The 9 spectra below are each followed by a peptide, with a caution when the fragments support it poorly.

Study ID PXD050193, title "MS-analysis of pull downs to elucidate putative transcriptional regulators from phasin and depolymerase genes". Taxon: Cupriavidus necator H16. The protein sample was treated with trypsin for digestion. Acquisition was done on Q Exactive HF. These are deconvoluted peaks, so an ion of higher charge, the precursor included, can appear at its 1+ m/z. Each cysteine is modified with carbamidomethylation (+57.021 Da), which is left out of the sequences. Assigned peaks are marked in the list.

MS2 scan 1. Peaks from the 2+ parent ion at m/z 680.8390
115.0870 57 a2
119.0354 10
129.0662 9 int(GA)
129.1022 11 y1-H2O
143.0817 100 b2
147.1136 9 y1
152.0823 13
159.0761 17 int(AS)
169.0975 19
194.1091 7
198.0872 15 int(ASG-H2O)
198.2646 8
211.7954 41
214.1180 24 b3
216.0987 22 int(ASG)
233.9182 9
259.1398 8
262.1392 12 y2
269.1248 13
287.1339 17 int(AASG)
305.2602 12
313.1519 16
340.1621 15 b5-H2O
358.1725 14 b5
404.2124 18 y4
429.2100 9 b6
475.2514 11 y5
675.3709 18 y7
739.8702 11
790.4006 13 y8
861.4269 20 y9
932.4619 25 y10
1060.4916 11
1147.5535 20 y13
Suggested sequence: AAASGAAADLSAAADK
Confidence in the match: very strong
Monoisotopic mass: 1359.6630 Da

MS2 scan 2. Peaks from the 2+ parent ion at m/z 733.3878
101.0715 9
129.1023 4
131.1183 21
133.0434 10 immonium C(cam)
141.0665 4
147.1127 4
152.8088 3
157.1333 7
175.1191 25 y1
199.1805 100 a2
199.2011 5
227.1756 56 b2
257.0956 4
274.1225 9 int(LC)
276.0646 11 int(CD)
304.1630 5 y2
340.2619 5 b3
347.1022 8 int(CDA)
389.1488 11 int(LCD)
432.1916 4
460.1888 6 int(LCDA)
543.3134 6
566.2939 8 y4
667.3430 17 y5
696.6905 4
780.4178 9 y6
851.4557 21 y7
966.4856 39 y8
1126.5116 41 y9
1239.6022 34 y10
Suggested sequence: LILCDALTYVER
Confidence in the match: very strong
Monoisotopic mass: 1464.7647 Da

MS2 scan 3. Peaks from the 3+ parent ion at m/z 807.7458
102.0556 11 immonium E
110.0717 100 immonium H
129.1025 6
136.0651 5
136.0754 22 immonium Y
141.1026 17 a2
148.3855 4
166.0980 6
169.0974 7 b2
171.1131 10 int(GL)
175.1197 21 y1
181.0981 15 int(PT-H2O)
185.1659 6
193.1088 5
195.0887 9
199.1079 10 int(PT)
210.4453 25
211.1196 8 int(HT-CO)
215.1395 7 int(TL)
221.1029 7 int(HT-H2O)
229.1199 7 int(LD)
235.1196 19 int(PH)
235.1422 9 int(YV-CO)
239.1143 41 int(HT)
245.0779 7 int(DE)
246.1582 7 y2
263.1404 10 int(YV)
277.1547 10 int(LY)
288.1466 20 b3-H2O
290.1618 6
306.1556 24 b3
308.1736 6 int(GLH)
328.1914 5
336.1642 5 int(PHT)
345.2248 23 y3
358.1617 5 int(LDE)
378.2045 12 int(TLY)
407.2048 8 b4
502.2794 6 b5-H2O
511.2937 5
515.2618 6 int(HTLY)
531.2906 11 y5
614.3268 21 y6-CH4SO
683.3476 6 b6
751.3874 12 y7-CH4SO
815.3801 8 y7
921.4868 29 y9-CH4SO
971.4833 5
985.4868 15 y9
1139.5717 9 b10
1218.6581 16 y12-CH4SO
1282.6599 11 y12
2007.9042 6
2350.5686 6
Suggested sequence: APHTLYVLDEPTVGLHM(+15.99)ADVAR
Confidence in the match: very strong
Monoisotopic mass: 2420.2158 Da

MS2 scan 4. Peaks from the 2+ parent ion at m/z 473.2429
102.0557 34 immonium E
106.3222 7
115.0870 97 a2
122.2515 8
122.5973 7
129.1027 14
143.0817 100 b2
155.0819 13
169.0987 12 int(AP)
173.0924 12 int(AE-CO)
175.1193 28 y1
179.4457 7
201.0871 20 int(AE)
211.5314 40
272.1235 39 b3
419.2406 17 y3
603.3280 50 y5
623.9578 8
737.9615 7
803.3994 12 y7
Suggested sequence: AAEAPSPFR
Confidence in the match: very strong
Monoisotopic mass: 944.4716 Da

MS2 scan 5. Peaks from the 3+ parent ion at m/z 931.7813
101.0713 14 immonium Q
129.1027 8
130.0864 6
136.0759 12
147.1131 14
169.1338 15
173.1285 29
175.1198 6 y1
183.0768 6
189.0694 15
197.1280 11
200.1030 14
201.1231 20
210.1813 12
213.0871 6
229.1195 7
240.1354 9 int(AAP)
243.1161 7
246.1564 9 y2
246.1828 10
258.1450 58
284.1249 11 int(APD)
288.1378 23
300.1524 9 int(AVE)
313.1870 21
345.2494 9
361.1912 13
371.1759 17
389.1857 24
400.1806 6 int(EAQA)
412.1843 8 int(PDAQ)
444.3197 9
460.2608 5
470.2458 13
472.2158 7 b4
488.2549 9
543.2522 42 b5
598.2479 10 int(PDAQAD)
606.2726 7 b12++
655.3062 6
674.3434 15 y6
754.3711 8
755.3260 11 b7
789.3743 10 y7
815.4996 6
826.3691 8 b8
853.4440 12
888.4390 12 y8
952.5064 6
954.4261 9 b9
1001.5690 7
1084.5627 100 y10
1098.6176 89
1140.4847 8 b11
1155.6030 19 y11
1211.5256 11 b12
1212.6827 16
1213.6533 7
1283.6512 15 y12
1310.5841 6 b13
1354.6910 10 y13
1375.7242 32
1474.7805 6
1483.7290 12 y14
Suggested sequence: RDEAAPDAQADAVEAQAPVVDAVEEAR
Confidence in the match: very strong
Monoisotopic mass: 2792.3213 Da

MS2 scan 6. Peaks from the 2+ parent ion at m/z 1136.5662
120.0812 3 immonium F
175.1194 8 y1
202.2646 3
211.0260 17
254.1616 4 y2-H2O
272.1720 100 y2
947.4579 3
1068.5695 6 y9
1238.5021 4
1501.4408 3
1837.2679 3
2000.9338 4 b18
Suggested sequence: IPTFGDYSVSHPQTELLDPR
Confidence in the match: weak

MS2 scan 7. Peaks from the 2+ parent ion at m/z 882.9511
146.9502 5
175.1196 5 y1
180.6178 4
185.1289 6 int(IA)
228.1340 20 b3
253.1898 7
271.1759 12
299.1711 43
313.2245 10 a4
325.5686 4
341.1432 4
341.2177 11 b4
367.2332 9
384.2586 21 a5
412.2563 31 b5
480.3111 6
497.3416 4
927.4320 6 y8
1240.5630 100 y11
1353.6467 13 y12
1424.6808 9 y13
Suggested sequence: GGLIALPTDSSYALACR
Confidence in the match: strong
Monoisotopic mass: 1763.8876 Da

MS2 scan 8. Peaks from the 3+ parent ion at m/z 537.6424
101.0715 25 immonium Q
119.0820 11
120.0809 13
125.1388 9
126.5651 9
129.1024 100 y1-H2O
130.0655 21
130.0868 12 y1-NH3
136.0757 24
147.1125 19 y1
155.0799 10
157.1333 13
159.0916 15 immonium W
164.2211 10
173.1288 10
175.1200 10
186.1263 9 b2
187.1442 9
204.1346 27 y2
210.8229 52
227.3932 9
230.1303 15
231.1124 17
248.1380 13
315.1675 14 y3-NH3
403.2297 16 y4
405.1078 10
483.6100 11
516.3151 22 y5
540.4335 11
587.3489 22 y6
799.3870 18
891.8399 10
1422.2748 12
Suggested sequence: GKRPGWLTQALAQGK
Confidence in the match: strong
Monoisotopic mass: 1609.9053 Da

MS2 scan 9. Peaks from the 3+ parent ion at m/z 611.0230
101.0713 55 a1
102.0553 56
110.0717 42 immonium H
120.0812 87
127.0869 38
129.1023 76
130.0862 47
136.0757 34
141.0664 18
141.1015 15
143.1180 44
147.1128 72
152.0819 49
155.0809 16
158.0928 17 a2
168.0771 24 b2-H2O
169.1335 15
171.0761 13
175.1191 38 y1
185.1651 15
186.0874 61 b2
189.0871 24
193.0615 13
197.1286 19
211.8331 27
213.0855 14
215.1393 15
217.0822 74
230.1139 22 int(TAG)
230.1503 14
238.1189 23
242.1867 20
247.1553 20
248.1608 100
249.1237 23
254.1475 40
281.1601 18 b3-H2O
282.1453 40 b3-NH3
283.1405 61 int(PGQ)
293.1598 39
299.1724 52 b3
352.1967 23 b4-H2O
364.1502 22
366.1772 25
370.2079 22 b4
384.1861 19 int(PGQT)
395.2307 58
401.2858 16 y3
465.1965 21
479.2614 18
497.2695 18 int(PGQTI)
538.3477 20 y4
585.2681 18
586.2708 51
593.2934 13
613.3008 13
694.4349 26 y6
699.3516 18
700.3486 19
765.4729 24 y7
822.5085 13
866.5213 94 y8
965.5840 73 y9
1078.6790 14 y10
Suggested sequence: QGLAPGQTIVTAGVHLLR
Confidence in the match: very strong
Monoisotopic mass: 1830.0476 Da